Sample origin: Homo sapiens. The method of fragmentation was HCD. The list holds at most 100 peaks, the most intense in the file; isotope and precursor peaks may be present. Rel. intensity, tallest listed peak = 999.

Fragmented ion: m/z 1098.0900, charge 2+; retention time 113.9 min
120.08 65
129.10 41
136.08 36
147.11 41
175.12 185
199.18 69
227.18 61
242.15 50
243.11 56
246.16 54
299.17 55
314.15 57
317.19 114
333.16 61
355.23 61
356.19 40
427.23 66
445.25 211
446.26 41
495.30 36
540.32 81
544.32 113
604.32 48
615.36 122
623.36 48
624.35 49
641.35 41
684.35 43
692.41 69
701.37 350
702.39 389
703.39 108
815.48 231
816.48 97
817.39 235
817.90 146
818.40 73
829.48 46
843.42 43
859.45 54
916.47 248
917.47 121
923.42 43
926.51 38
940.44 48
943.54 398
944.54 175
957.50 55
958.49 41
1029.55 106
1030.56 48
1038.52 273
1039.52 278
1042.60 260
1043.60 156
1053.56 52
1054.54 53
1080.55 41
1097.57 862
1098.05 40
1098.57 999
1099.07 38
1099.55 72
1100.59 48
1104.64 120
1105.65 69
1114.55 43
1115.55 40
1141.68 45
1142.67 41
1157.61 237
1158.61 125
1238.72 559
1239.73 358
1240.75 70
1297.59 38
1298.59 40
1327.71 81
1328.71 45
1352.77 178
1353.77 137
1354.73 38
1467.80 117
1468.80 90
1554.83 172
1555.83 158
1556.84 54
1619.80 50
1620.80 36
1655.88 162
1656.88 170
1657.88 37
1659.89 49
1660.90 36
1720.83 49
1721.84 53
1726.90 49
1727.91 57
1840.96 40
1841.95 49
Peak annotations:
ion	m/z
y1	175.12
y2	246.16
y3	317.19
y4	445.25
y5	544.32
y6	615.36
y7	702.39
y8	815.48
y9	943.54
y10	1042.60
y11	1141.68
y12	1238.72
y13	1352.77
y14	1467.80
y15	1554.83
y16	1655.88
y17	1726.90
y18	1840.96
b2	227.18
b3	355.23
b5	540.32
b8	843.42
y9-NH3	926.51
b6-H2O	623.36
b9-NH3	940.44
a2	199.18
int LQ	242.15
int QN	243.11
int AVQ	299.17
int QNA	314.15
int LQN	356.19
int LQNA	427.23
y4 M+1	446.26
y7 M+1	703.39
y8 M+1	816.48
y9 M+1	944.54
y10 M+1	1043.60
y12 M+1	1239.73
y13 M+1	1353.77
y14 M+1	1468.80
y15 M+1	1555.83
y15 M+2	1556.84
y16 M+1	1656.88
y16 M+2	1657.88
y17 M+1	1727.91
y18 M+1	1841.95
Assignment: ILQNATSDNPVVQLSAVQAAR (confident, 99%)
Modified residues: none
Molecular formula: C93H159N29O32
Theoretical neutral mass: 2194.1706 Da
Backbone bonds with an ion: 19 of 20
Protein: Importin subunit alpha-4 (KPNA3, O00505)
Organism: Homo sapiens
Observed mass: 2194.165 Da